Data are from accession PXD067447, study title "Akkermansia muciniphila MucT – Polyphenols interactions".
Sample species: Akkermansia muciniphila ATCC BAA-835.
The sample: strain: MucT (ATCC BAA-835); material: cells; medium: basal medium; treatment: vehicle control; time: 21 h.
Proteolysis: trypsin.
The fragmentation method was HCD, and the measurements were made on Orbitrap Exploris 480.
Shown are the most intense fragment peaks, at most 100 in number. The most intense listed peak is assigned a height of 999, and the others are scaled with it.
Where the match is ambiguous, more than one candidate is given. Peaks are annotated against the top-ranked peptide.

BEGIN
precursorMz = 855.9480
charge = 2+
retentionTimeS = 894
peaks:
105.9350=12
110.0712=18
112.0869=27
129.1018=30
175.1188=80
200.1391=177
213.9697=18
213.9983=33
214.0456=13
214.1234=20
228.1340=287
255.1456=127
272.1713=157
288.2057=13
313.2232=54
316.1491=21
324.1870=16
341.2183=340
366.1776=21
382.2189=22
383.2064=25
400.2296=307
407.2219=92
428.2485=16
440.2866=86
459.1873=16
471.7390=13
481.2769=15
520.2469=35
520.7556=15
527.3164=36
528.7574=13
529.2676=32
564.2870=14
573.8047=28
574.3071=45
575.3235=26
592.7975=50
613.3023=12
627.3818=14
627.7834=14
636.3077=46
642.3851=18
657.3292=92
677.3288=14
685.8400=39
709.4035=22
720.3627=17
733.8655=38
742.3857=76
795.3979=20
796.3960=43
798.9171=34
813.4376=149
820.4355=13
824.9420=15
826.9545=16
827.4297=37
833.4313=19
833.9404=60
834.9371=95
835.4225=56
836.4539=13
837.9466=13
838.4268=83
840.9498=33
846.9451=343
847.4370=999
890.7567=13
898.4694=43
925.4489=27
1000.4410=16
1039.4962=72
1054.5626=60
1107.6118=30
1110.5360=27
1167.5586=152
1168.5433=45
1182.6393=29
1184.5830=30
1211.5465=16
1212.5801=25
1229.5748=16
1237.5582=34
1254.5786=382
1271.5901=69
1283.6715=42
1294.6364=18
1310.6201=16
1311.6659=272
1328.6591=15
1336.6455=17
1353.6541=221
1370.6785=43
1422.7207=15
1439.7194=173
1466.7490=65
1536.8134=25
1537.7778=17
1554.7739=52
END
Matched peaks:
  175.1188 y_1 +R
  272.1713 y_2 +P
  400.2296 y_3 +Q
  529.2676 y_4 +E
  657.3292 y_5 +Q
  813.4376 y_6 +R
  471.7390 y_7(2+) +E
  528.7574 y_8(2+) +N
  564.2870 y_9(2+) +A
  1184.5830 y_10 +G
  592.7975 y_10(2+)
  1271.5901 y_11 +S
  636.3077 y_11(2+)
  1370.6785 y_12 +V
  685.8400 y_12(2+)
  742.3857 y_13(2+) +L
  798.9171 y_14(2+) +L
  228.1340 b_2 +NL
  341.2183 b_3 +L
  440.2866 b_4 +V
  527.3164 b_5 +S
  898.4694 b_9
  1054.5626 b_10 +R
  1182.6393 b_11 +Q
  1311.6659 b_12 +E
  1439.7194 b_13 +Q
  720.3627 b_13(2+)
  255.1456 y_2-NH3
  382.2189 y_3-H2O
  383.2064 y_3-NH3
  796.3960 y_6-NH3
  925.4489 y_7-NH3
  1039.4962 y_8-NH3
  520.2469 y_8-NH3(2+)
  1110.5360 y_9-NH3
  1167.5586 y_10-NH3
  1254.5786 y_11-NH3
  627.7834 y_11-NH3(2+)
  1353.6541 y_12-NH3
  677.3288 y_12-NH3(2+)
  1466.7490 y_13-NH3
  733.8655 y_13-NH3(2+)
  324.1870 b_3-NH3
  1294.6364 b_12-NH3
  200.1391 a_2
  313.2232 a_3
  1283.6715 a_12
  846.9451 precursor-H2O(2+)
  847.4370 precursor-NH3(2+)
  112.0869 Imm-R-NH3
Peptide call: NLLVSGANERQEQPR 99%
Chemical formula: C70H119N25O25
Calculated mass: 1709.8809 Da
Mass error: +0.3 ppm
Bonds covered: 14 of 14
Protein: RNP-1 like RNA-binding protein (Amuc_0967, B2UQR4)
Protein positions: 169-183
Protein's organism: Akkermansia muciniphila
Order not fixed by the main ion series: none